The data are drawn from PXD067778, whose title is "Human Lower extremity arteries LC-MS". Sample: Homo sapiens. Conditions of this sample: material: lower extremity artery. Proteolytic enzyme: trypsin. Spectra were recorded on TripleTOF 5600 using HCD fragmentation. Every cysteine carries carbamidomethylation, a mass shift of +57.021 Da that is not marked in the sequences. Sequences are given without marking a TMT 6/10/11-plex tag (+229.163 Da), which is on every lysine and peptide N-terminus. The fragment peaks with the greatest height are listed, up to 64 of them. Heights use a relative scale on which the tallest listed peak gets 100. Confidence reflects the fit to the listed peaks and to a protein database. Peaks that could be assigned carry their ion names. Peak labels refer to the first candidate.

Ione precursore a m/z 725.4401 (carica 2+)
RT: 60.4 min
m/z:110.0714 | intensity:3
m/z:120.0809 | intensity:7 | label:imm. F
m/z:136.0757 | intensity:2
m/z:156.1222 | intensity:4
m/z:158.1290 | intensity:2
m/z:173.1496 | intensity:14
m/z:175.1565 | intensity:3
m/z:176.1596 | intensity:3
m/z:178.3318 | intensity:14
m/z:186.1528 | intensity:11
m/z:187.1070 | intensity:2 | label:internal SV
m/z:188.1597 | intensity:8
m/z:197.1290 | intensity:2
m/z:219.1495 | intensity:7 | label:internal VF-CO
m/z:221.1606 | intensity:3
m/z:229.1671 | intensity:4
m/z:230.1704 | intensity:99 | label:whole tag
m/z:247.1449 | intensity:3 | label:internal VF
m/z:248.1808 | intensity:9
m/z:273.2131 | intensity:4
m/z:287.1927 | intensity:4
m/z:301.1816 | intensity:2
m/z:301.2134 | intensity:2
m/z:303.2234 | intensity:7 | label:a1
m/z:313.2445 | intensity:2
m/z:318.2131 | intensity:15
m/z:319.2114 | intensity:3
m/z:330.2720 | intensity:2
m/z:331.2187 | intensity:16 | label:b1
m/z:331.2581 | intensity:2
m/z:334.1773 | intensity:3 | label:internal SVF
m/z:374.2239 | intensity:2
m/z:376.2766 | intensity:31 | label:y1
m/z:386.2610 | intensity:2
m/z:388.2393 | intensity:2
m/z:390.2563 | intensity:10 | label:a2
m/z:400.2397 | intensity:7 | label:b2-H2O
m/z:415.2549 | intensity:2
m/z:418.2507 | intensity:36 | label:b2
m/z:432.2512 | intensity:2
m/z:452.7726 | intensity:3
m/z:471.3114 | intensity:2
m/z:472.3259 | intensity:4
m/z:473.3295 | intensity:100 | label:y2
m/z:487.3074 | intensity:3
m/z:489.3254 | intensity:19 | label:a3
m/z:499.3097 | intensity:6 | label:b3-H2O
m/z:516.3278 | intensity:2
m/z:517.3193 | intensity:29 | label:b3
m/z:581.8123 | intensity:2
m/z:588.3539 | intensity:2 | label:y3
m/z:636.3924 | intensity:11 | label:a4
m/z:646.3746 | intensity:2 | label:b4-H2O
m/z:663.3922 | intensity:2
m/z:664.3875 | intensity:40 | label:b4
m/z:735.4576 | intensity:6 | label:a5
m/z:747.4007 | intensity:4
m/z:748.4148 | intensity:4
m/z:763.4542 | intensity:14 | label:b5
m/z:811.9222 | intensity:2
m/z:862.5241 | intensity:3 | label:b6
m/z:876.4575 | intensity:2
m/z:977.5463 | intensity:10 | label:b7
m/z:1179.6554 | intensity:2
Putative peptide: TSVFVVDPK
Match confidence: 99%
Calculated monoisotopic mass: 1448.8645 Da | Precursor error: +0.8 ppm | Intensity explained: 75% | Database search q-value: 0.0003 | Stretches of unproven order: none